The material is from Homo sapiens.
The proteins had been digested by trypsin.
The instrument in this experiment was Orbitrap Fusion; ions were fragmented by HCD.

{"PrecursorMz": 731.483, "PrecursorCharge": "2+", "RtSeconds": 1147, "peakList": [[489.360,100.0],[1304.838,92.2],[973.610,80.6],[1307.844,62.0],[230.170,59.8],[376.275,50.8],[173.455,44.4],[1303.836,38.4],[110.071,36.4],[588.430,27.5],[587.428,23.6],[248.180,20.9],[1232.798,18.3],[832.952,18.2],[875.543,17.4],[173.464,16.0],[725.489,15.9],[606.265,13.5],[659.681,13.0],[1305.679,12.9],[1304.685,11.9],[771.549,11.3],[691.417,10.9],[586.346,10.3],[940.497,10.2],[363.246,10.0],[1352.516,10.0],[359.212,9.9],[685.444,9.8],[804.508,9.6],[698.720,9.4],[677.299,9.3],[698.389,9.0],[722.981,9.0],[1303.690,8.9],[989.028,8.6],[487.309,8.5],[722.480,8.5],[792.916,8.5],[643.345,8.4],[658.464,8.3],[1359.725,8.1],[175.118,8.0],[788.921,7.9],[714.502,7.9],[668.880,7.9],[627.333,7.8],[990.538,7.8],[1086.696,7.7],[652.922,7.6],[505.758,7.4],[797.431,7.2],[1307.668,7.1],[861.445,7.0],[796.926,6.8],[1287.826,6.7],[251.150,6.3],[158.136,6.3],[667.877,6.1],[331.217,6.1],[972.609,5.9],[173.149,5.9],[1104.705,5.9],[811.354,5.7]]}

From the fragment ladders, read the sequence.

A neutral mass of 1460.951 Da follows from the precursor at m/z 731.483 with charge 2+.

Series: y; read from: C-terminus; start: water plus a proton (19.018):
y1 376.275: +357.257 = K(+229.16)
y2 489.360: +113.085 = L/I
y4 691.417: +202.057 = a gap consistent with D + S
y5 804.508: +113.091 = L/I
y6 875.543: +71.035 = A
Beyond the last y ion, up to the whole peptide (MH+): 586.42 = K(+229.16) with the terminal +229.16

b ladder, read from the N-terminal end, beginning with a proton (1.007):
b1 587.428: +586.421 = K(+229.16) with the terminal +229.16
b2 658.464: +71.036 = A
b3 771.549: +113.085 = L/I
b5 973.610: +202.061 = a gap consistent with A + M, or D + S
b6 1086.696: +113.086 = L/I
Gap between the last b ion and the whole peptide (MH+, less water): 357.25 = K(+229.16)

Combined: (tmt)-K(tmt)AL(202.061 Da)LK(tmt). These steps give only the mass of each gap. L is written for L/I.

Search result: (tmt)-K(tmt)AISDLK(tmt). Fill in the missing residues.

202.061: SD, 202.059 by calculation
Calculated mass 1460.953 Da; observed 1460.951 Da.

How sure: 0.95
Marked peaks:
230.170 cleaved tag
376.275 y1
487.309 b5^2
489.360 y2
587.428 b1
658.464 b2
691.417 y4
722.480 precursor-H2O^2
722.981 precursor-NH3^2
771.549 b3
804.508 y5
875.543 y6
973.610 b5
1086.696 b6